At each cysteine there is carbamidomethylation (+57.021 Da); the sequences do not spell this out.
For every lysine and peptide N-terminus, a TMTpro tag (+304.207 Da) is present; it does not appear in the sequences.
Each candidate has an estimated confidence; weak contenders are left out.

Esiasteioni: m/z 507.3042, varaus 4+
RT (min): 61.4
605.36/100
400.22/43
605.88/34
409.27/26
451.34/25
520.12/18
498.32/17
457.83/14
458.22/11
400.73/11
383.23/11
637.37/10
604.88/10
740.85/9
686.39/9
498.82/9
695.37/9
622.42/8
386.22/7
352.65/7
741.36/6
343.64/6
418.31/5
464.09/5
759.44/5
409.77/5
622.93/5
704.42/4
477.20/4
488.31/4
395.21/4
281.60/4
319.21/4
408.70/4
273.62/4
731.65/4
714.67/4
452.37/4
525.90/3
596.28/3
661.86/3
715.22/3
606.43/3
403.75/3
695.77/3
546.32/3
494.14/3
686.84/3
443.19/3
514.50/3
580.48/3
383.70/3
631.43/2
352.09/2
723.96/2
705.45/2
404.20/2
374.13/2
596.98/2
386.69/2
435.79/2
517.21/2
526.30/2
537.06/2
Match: IQGTIPHPIQGEK (99%)
Modified residues: only the fixed ones | Formula: C79[13C]14H154N20[15N]4O25 | Theoretical neutral mass: 2025.1868 Da | Precursor mass error: +0.4 ppm | Intensity explained: 45% | Bond coverage: 9 of 12 | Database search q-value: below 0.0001 | Organism: Streptomyces formicae | Observed mass: 2025.188 Da | Order taken from the database: G3-T4, H7-I9
Peaks accounted for:
605.36/100 "y8 2+"
400.22/43 "?"
605.88/34 "?"
409.27/26 "b5 2+"
451.34/25 "y1"
520.12/18 "?"
498.32/17 "?"
457.83/14 "b6 2+"
458.22/11 "?"
400.73/11 "?"
383.23/11 "y4 2+"
637.37/10 "y3"
604.88/10 "?"
740.85/9 "y11 2+"
686.39/9 "b4-H2O or b10-H2O 2+"
498.82/9 "?"
695.37/9 "b10 2+"
622.42/8 "b9-H2O 2+"
386.22/7 "?"
352.65/7 "?"
741.36/6 "?"
343.64/6 "?"
418.31/5 "b1"
464.09/5 "?"
759.44/5 "?"
409.77/5 "?"
622.93/5 "?"
704.42/4 "b4"
477.20/4 "?"
488.31/4 "?"
395.21/4 "?"
281.60/4 "?"
319.21/4 "?"
408.70/4 "?"
273.62/4 "?"
731.65/4 "?"
714.67/4 "?"
452.37/4 "y1 M+1"
525.90/3 "?"
596.28/3 "?"
661.86/3 "?"
715.22/3 "?"
606.43/3 "?"
403.75/3 "?"
695.77/3 "?"
546.32/3 "b2"
494.14/3 "?"
686.84/3 "?"
443.19/3 "?"
514.50/3 "?"
580.48/3 "y2"
383.70/3 "?"
631.43/2 "?"
352.09/2 "?"
723.96/2 "?"
705.45/2 "b4 M+1"
404.20/2 "?"
374.13/2 "?"
596.98/2 "?"
386.69/2 "?"
435.79/2 "?"
517.21/2 "?"
526.30/2 "?"
537.06/2 "?"

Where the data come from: Source organism: Streptomyces formicae. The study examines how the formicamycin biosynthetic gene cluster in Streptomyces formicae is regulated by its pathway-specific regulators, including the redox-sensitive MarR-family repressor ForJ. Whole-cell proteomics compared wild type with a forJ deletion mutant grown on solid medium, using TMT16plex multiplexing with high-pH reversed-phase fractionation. The peptides come from proteins digested with trypsin. Spectra were acquired by CID fragmentation; the instrument was Orbitrap Eclipse. Fragments were measured at unit resolution, so match them within 0.5 m/z.